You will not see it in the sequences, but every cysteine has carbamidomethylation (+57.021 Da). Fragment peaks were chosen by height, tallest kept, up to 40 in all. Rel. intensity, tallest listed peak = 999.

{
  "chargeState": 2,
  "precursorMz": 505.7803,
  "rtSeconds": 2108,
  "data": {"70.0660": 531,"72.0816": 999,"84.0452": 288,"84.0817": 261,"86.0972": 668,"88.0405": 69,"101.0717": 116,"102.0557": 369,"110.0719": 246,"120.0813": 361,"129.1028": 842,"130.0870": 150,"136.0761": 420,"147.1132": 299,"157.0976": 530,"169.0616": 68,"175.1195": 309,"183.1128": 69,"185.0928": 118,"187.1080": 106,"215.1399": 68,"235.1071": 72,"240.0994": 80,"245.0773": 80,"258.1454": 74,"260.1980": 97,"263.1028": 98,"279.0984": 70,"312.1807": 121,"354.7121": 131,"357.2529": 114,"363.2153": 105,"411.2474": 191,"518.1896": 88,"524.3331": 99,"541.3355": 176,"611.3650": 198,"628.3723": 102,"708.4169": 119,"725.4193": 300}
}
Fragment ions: {"y1": 147.11, "y2": 260.20, "y3": 357.25, "y5": 541.34, "y6": 628.37, "y7": 725.42, "y7++": 363.22, "b2": 157.10, "y1-NH3": 130.09, "a2": 129.10, "a3": 258.15, "int. PS": 185.09, "Imm-P": 70.07, "Imm-V": 72.08, "Imm-E-H2O": 84.05, "Imm-K-NH3": 84.08, "Imm-L/I": 86.10, "Imm-E": 102.06}
Peptide: GVEPSPSPIK (prob. 0.99)
Modifications: none | Theoretical neutral mass: 1009.5444 Da | Bond coverage: 7 of 9 | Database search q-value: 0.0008 | From protein: Ubiquitin recognition factor in ER-associated degradation protein 1 (UFD1, Q92890) | Residues: 241-250 | Precursor neutral mass: 1009.546 Da | Order not shown by the fragments: G1-V2, P6-S7

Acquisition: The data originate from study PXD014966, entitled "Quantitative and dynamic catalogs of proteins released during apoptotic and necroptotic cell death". This sample is of Homo sapiens origin. The study maps proteins released by human myeloid cells undergoing TNF-induced apoptosis or necroptosis using label-free proteomics in time-course experiments. These runs are total proteomes of cells treated with vehicle, a caspase inhibitor, or TNF plus a SMAC mimetic for 1 to 7 hours. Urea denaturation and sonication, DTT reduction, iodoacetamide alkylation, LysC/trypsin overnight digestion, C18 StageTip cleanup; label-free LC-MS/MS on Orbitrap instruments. The sample: time: 3 h; method: label-free. Digestion of the proteins employed trypsin. Method used for fragmentation: HCD.